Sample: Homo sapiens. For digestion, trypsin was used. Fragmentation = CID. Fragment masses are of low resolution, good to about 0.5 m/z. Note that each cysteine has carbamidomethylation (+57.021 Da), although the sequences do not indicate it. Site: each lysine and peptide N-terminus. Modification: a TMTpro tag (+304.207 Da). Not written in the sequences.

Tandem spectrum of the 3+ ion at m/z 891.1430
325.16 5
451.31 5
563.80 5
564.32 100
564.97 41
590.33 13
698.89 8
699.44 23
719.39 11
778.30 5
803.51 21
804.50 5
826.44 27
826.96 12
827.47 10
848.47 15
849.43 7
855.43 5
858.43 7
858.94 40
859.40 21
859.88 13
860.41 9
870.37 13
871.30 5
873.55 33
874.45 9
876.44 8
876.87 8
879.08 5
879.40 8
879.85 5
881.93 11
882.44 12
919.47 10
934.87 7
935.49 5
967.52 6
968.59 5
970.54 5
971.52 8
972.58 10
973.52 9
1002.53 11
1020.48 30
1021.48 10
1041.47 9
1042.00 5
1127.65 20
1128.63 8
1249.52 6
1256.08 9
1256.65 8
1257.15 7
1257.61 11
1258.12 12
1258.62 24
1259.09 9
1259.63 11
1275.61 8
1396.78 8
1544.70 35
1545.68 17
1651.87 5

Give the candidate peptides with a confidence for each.
GLDEEATPGTPGDPARPPASK (0.99)

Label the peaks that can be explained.
  451.31 y1
  803.51 y5
  1127.65 y8
  564.32 y8 2+
  1396.78 y11
  698.89 y11 2+
  1651.87 y14
  826.44 y14 2+
  876.87 y15 2+
  1041.47 y18 2+
  590.33 b3
  719.39 b4
  848.47 b5
  919.47 b6
  1020.48 b7
  1275.61 b10
  1544.70 b13
  934.87 b16 2+
  1002.53 b7-H2O
  1257.61 b10-H2O
  804.50 y5 13C
  849.43 b5 13C
  1021.48 b7 13C
  1128.63 y8 13C
  1545.68 b13 13C

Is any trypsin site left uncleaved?
None were missed.

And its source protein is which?
Cytoplasmic tRNA 2-thiolation protein 1 (CTU1, Q7Z7A3), residues 323 to 343.

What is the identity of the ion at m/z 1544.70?
Identity of m/z 1544.70: b13 - the first 13 residues (GLDEEATPGTPGD), charge 1+.